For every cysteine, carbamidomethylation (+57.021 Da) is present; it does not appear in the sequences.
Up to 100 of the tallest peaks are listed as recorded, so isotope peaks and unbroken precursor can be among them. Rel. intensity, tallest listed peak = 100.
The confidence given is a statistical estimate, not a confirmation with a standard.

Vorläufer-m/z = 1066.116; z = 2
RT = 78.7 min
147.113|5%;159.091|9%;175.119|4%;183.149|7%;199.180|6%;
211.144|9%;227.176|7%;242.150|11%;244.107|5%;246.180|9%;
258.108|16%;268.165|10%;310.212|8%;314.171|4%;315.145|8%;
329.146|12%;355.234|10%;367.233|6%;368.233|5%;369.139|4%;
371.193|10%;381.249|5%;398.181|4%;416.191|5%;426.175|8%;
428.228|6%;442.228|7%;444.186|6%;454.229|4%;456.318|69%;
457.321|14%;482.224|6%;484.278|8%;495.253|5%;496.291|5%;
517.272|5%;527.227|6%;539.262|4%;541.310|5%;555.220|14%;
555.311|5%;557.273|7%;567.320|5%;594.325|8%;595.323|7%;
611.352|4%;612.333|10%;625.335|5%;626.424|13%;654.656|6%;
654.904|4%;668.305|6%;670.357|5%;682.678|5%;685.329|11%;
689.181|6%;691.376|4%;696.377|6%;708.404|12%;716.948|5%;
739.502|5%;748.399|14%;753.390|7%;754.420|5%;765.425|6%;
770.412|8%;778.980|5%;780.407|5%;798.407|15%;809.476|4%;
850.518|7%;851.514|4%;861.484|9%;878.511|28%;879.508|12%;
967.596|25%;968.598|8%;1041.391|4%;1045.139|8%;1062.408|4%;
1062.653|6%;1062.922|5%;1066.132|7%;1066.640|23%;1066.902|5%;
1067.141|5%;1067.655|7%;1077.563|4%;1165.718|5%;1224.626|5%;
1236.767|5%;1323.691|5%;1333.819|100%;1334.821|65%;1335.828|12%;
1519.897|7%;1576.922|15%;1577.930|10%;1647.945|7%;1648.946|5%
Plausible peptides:
  ILQEAGWPAVVGGNIGIPLVK [0.99]
Mods: none
Monoisotopic mass: 2130.2201 Da
Bond coverage: 14 of 20
Neutral mass: 2130.217 Da
Stretches of unproven order: G12-N14, G16-I17, P18-L19
Matched peaks: 147.11 [y(1)] | 159.09 [imm(W)] | 183.15 [int. IP-CO] | 199.18 [a(2)] | 211.14 [int. IP] | 227.18 [b(2)] | 242.15 [int. LQ] | 244.11 [int. GW] | 246.18 [y(2)] | 258.11 [int. QE] | 268.17 [int. PAV] | 310.21 [int. PLV] | 315.15 [int. AGW] | 329.15 [int. QEA] | 355.23 [b(3)] | 367.23 [int. PAVV] | 371.19 [int. LQE] | 381.25 [int. IGIP] | 442.23 [int. LQEA] | 444.19 [int. EAGW] | 456.32 [y(4)] | 457.32 [y(4) 13C] | 484.28 [b(4)] | 555.31 [b(5)] | 594.33 [b(6)-H2O] | 612.33 [b(6)] | 626.42 [y(6)] | 739.50 [y(7)] | 780.41 [b(7)-H2O] | 798.41 [b(7)] | 967.60 [y(10)] | 968.60 [y(10) 13C] | 1165.72 [y(12)] | 1236.77 [y(13)] | 1333.82 [y(14)] | 1334.82 [y(14) 13C] | 1335.83 [y(14) 13C2] | 1519.90 [y(15)] | 1576.92 [y(16)] | 1577.93 [y(16) 13C] | 1647.95 [y(17)] | 1648.95 [y(17) 13C]

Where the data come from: The sample was sourced from Moorella thermoacetica ATCC 39073. Experimental condition: strain: ATCC 39073; material: spores; treatment: sporulation at 55 °C; medium: meat liver agar; extract: total spore protein extract. Proteins were proteolysed with trypsin. Run on Exactive Plus, fragmented with HCD.